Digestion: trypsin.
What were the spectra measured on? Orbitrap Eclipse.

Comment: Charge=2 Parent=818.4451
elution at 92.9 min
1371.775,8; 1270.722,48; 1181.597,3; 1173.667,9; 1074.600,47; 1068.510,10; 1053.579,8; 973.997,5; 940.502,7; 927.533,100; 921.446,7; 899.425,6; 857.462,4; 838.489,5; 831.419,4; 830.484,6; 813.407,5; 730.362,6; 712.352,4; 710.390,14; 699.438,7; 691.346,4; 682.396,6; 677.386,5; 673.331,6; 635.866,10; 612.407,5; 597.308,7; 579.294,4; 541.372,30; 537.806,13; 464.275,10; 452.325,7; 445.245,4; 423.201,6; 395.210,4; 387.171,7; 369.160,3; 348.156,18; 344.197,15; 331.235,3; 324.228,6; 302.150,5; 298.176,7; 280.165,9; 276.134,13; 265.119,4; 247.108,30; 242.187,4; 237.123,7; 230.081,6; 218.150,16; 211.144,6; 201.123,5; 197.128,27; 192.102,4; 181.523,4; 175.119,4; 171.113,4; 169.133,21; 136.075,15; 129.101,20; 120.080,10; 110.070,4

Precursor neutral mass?
It comes to 1634.876 Da, via (m/z − 1.00728) × 2.

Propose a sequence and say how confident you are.
1. YTTPVFPMSAPLIKA: 99%

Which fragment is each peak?
927.533 -> y9, 1270.722 -> y12, 1074.600 -> y10, 247.108 -> b2-H2O, 541.372 -> y5, 197.128 -> internal PV, 169.133 -> internal PV-CO, 348.156 -> b3-H2O, 218.150 -> y2, 136.075 -> Imm-Y, 344.197 -> internal PVF, 537.806 -> y10²⁺, 120.080 -> Imm-F, 635.866 -> y12²⁺, 464.275 -> y9²⁺, 280.165 -> internal TPV-H2O, 1173.667 -> y11, 1371.775 -> y13, 387.171 -> internal PMSA, 597.308 -> internal PMSAPL, 237.123 -> a2, 452.325 -> internal PLIK, 699.438 -> y7, 298.176 -> internal TPV, 324.228 -> internal PLI, 830.484 -> y8, 211.144 -> internal PL, 201.123 -> y2-NH3, 612.407 -> y6, 677.386 -> y13-H2O²⁺, 265.119 -> b2, 691.346 -> b6-H2O, 445.245 -> internal TPVF, 242.187 -> internal IK, 331.235 -> y3

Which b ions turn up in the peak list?
b2.

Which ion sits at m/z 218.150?
m/z 218.150 is assigned as y2, that is, the last 2 residues (KA), charge 1+.